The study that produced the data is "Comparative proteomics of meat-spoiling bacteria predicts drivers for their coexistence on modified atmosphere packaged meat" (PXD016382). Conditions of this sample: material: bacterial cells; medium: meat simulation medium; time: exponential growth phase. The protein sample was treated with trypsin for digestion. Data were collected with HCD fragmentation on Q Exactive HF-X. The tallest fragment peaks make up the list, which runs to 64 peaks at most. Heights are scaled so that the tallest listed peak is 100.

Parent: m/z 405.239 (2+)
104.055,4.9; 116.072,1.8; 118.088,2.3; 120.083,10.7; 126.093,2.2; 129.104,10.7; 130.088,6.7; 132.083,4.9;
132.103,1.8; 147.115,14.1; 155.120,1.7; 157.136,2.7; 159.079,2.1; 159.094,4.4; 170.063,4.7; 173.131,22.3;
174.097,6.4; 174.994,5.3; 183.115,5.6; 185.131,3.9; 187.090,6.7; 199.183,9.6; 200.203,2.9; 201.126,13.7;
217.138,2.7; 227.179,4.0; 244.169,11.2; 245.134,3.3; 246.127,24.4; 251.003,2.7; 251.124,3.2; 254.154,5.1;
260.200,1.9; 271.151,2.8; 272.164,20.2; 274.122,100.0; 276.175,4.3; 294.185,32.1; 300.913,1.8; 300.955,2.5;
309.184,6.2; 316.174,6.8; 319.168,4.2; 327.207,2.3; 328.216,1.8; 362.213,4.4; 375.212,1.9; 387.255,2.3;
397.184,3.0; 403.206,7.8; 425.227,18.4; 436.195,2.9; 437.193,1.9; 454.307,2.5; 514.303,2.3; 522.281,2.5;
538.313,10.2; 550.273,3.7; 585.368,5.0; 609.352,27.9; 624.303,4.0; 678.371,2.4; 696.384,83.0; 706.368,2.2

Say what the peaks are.
104.055,imm(M)
120.083,imm(F)
129.104,y1-H2O
130.088,y1-NH3
147.115,y1
157.136,internal AL-CO
159.079,internal SA
173.131,a2
183.115,b2-H2O
185.131,internal AL
201.126,b2
217.138,internal LM-CO
244.169,a3
245.134,internal LM
254.154,b3-H2O
272.164,b3
276.175,y2-H2O
294.185,y2
316.174,internal ALM
403.206,internal SALM
425.227,y3
538.313,y4
609.352,y5
678.371,y6-H2O
696.384,y6

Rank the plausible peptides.
ISALMFK (confidence 95%)